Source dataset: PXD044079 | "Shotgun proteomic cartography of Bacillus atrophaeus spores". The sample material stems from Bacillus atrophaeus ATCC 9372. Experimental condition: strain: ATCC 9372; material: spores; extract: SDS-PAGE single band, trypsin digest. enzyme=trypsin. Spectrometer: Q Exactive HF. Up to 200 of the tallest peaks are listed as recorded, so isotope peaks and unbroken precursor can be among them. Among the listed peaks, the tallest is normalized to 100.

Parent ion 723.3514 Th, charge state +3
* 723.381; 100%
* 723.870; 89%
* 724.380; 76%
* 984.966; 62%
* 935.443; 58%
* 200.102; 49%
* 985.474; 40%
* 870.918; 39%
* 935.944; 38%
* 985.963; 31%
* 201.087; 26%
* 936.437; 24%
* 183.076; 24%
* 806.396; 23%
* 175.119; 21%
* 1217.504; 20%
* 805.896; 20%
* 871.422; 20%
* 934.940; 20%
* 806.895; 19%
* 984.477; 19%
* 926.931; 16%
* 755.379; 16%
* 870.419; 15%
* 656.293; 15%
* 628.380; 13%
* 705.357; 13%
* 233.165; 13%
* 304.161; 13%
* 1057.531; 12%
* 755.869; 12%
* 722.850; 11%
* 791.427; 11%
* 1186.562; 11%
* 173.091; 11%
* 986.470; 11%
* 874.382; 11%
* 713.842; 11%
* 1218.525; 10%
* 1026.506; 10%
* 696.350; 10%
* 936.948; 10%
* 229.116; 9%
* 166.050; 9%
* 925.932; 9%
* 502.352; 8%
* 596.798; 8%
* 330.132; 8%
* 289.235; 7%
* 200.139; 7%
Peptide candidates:
1. AQVEETTSEFDKEKLQ[+0.9840]ER: 85%
Chemical formula: C91H146N24O37
Calculated mass: 2167.0281 Da
Precursor error: +2.0 ppm
Intensity explained: 41%
Backbone bonds with an ion: 8 of 17
Source protein: Chaperonin GroEL (groEL, A0ABM5LTA9)
Organism: Bacillus atrophaeus
Neutral mass: 2167.032 Da
Order not shown by the fragments: A1-Q2, S8-Q16
Fragment assignments: y(16)++ = 984.966, y(15)++ = 935.443, b(2) = 200.102, y(16)++ iso1 = 985.474, y(14)++ = 870.918, y(15)++ iso1 = 935.944, b(2)-NH3 = 183.076, y(13)++ = 806.396, y(1) = 175.119, y(14)++ iso1 = 871.422, y(13)++ iso1 = 806.895, y(15)-NH3++ = 926.931, y(11)++ = 705.357, y(2) = 304.161, y(12)++ = 755.869, y(11)-H2O++ = 696.350, int(VE) = 229.116